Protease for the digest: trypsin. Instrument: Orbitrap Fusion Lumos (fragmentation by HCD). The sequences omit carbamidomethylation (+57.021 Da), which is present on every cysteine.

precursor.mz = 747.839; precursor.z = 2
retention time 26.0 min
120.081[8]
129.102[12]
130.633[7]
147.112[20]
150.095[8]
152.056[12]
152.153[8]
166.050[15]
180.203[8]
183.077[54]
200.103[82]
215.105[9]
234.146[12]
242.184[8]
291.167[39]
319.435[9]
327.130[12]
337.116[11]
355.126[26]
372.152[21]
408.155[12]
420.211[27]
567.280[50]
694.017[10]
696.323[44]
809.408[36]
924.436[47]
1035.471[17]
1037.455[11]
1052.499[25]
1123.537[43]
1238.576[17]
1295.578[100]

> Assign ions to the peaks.
147.11 y1, 234.15 y2, 291.17 y3, 420.21 y4, 567.28 y5, 696.32 y6, 809.41 y7, 924.44 y8, 1052.50 y9, 1123.54 y10, 1295.58 y12, 200.10 b2, 372.15 b4, 129.10 y1-H2O, 1035.47 y9-NH3, 183.08 b2-NH3, 355.13 b4-NH3, 120.08 imm F

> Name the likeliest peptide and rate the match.
AQGDAQDIEFEGSK, high, 99%